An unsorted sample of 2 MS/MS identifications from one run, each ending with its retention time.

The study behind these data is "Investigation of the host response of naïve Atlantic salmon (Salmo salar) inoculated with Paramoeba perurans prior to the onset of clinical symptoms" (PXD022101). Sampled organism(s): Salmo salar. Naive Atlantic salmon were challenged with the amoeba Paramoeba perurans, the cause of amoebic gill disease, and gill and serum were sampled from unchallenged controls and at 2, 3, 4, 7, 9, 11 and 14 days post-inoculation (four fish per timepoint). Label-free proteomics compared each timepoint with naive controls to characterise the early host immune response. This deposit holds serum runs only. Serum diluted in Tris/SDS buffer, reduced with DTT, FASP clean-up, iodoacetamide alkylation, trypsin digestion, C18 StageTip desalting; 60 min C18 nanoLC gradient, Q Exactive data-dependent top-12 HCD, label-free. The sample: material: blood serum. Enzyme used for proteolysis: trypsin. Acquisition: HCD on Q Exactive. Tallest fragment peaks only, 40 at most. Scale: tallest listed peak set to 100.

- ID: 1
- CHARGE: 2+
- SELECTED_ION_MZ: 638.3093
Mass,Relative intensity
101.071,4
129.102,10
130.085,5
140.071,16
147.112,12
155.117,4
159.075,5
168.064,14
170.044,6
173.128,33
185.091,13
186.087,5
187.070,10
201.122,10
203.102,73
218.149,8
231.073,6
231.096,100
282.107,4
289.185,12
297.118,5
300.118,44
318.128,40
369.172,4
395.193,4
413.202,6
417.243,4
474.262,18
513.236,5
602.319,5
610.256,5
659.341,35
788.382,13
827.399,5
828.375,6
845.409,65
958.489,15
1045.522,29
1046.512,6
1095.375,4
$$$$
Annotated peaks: 147.11 y1 +K | 218.15 y2 +A | 289.19 y3 +A | 417.24 y4 +Q | 474.26 y5 +G | 602.32 y6 +Q | 659.34 y7 +G | 788.38 y8 +E | 845.41 y9 +G | 958.49 y10 +L | 1045.52 y11 +S | 231.10 b2 +TE | 318.13 b3 +S | 129.10 y1-H2O | 130.09 y1-NH3 | 201.12 y2-NH3 | 827.40 y9-H2O | 828.38 y9-NH3 | 300.12 b3-H2O | 413.20 b4-H2O | 203.10 a2 | 159.08 int GE-CO | 186.09 int GQ | 187.07 int GE | 101.07 imm. Q
Candidate: TESLGEGQGQAAK
How sure: 99%
Eluted at 12.5 min

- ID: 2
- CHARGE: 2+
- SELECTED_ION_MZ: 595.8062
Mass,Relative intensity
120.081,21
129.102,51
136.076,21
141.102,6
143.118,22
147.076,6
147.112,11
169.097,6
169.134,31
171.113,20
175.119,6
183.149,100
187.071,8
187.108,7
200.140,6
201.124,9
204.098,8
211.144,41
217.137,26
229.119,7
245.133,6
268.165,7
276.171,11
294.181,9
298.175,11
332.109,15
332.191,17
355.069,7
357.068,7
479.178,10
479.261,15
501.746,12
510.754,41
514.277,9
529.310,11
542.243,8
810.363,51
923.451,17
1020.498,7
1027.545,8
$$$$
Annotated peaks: 147.08 y1 +Q | 204.10 y2 +G | 332.19 y3 +K | 479.26 y4 +F | 810.36 y7 +SED | 923.45 y8 +L | 1020.50 y9 +P | 510.75 y9^2 | 171.11 b2 +VA | 268.17 b3 +P | 187.07 y2-NH3 | 501.75 y9-H2O^2 | 143.12 a2 | 298.18 int PLS | 332.11 int SED | 479.18 int SEDF | 542.24 int PLSED | 120.08 imm. F
Candidate: VAPLSEDFKGQ
How sure: 99%
Eluted at 27.7 min